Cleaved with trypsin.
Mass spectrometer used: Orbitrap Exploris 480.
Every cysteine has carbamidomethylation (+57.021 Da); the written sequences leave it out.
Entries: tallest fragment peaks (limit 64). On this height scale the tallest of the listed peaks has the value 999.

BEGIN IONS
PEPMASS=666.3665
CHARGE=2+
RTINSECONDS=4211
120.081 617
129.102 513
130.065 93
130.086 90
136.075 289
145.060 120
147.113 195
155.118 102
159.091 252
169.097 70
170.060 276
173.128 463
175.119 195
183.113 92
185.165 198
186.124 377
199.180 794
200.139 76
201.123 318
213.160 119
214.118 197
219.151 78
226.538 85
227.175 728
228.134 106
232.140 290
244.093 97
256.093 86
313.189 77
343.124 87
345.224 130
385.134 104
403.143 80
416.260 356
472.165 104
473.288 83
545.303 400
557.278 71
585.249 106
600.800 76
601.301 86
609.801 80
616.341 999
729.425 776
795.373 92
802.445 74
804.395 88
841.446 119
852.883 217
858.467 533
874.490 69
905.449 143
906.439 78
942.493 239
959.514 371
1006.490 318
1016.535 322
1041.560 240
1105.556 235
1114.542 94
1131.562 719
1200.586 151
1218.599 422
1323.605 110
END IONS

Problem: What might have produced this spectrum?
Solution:
  ILVTTSM[Oxidation]FLYK, confident, 99%

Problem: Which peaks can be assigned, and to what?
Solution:
ion	m/z
y1	147.113
y6	804.395
y7	905.449
y8	1006.490
y9	1105.556
b2	227.175
y1-H2O	129.102
y1-NH3	130.086
y7-CH4SO	841.446
y8-CH4SO	942.493
y9-CH4SO	1041.560
a2	199.180
Imm-F	120.081
Imm-Y	136.075

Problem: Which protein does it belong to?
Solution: Reverse gyrase (rgy, H9UDK4), residues 182 to 192.

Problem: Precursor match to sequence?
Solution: The theoretical value, m/z 666.3676, yields a relative error of -1.7 ppm.

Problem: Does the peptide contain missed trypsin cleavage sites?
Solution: There are none.

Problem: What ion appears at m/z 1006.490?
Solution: m/z 1006.490 corresponds to y8, i.e. the last 8 residues (TTSMFLYK), charge 1+.